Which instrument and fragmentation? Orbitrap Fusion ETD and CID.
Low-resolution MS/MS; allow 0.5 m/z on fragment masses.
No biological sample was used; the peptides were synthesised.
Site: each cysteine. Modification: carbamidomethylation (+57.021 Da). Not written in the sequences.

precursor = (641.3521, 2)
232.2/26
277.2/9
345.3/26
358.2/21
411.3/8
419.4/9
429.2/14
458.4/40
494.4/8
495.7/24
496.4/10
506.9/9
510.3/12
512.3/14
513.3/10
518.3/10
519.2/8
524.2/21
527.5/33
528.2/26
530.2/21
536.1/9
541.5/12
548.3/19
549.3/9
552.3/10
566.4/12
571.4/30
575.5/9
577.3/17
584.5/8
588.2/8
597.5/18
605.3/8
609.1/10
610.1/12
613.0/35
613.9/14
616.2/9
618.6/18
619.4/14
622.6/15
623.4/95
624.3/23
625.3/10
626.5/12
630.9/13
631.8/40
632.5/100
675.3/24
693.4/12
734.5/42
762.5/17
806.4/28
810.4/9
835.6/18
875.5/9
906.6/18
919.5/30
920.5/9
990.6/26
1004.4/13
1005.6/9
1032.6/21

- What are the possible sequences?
  1) EVM(ox)ATYILLGR (confidence 99%)

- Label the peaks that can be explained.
  232.2	y2
345.3	y3
358.2	b3-H2O
429.2	b4-H2O
458.4	y4
527.5	y9²⁺
530.2	b5-H2O
548.3	b5
571.4	y5
632.5	precursor-H2O²⁺
693.4	b6-H2O
734.5	y6
806.4	b7-H2O
835.6	y7
906.6	y8
919.5	b8-H2O
920.5	b8-H2O M+1
1032.6	b9-H2O

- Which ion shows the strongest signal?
  It is precursor-H2O²⁺ at m/z 632.5: the whole peptide after loss of water.

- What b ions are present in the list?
  b5.

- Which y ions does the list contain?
  y2, y3, y4, y5, y6, y7, y8 and y9.

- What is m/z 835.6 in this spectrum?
  mz=835.6; ion=y7; description=the last 7 residues (TYILLGR), charge 1+